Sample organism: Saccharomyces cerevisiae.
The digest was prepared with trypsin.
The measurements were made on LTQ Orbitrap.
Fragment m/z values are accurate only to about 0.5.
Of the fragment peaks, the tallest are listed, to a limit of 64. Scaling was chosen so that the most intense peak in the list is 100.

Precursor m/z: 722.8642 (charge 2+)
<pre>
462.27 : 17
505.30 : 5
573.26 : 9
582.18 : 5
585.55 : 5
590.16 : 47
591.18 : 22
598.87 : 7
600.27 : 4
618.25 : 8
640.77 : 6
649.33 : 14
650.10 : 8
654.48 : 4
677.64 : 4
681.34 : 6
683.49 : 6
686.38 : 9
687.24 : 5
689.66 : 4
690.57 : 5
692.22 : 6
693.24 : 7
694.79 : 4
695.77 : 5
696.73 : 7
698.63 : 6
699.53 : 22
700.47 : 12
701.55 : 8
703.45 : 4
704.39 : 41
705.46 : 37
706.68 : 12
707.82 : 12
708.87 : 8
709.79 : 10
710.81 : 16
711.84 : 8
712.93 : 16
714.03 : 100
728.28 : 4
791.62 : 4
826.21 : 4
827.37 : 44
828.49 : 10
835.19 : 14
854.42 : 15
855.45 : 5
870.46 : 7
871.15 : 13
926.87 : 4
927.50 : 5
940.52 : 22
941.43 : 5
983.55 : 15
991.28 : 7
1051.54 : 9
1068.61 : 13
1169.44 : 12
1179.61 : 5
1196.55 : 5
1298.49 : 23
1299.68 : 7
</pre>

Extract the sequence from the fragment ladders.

Precursor m/z = 722.8642, charge = 2+, neutral mass = 1443.714 Da.

In the y series, reading runs from the C-terminus and begins at water plus a proton (19.018):
y 462.27: +443.25 = a gap of unknown composition
y 728.28: +266.01 = possibly E + H (order not shown)
y 827.37: +99.09 = V
y 940.52: +113.15 = L/I
y 1068.61: +128.09 = K/Q
y 1196.55: +127.94 = K/Q
Delta (MH+ - last y): 248.17 = possibly F + T, or M(+15.99) + T (order not shown)

Starting from a proton (1.007), the b series reads from the N-terminus:
b 505.30: +504.29 = a gap of unknown composition
b 618.25: +112.95 = L/I
b 854.42: +236.17 = possibly H + V (order not shown)
b 983.55: +129.13 = E
b 1169.44: +185.89 = W
b 1298.49: +129.05 = E
Last b -> MH+ - H2O (whole peptide): 128.22 = K/Q

b 854.42 plus y 728.28 differs from the neutral mass plus two protons by 136.97 = H

The steps fix [248.17](K/Q)(K/Q)LVHEWE(K/Q), where a mass stands for residues that they leave open. Read L as L or I.

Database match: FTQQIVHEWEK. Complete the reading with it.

FT weighs 248.116, for the gap of 248.17.
Peptide mass: 1443.715 Da (calculated).

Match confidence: firm, 99%
Assignments:
y3	462.27
b4	505.30
y4-H2O	573.26
y9++	598.87
b5-H2O	600.27
b5	618.25
y10++	649.33
precursor-H2O++	714.03
y5	728.28
y6	827.37
y6 13C	828.49
b7	854.42
b7 13C	855.45
y7	940.52
y7 13C	941.43
b8	983.55
y8-NH3	1051.54
y8	1068.61
b9	1169.44
y9-NH3	1179.61
y9	1196.55
b10	1298.49
b10 13C	1299.68